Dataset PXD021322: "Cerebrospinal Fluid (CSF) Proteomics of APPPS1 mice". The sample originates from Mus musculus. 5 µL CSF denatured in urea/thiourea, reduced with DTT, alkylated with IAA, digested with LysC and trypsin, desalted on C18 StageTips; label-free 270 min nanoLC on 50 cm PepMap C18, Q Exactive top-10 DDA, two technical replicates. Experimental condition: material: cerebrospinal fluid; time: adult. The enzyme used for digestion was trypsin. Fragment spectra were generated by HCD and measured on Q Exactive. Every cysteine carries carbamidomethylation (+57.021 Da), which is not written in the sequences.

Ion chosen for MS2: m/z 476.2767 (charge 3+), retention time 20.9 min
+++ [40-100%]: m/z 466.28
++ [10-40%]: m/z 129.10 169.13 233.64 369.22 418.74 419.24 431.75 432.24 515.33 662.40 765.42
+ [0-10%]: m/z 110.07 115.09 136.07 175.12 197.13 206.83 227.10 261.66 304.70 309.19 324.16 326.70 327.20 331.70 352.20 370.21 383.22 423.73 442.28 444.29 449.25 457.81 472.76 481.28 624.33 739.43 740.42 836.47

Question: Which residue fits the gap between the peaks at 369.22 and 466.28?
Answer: Observed 97.06, residue mass 97.05, matched to proline (P).

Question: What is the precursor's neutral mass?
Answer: 1425.808 Da. Working: subtract the proton mass 1.00728 from the m/z, then multiply by 3.

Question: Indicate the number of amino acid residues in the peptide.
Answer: Residue count: 13.

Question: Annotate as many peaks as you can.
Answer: 175.12 y1 +R; 369.22 y3 +PP; 466.28 y4 +P; 233.64 y4^2; 662.40 y6 +PV; 331.70 y6^2; 129.10 b2^2 +KK; 442.28 b4 +NA; 765.42 b7 +PPE; 383.22 b7^2; 431.75 b8^2 +P; 481.28 b9^2 +V; 352.20 y3-NH3; 449.25 y4-NH3; 261.66 b5-NH3^2; 472.76 b9-NH3^2; 169.13 int PV-CO; 197.13 int PV; 227.10 int PE; 324.16 int PPE

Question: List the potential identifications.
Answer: {"KKNAPPEPVPPPR": "99%"}

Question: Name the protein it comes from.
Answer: Neurosecretory protein VGF (Vgf, Q0VGU4), residues 487 to 499.

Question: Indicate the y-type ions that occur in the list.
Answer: y1, y3, y4 and y6.

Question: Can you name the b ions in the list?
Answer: b2, b4, b7, b8 and b9.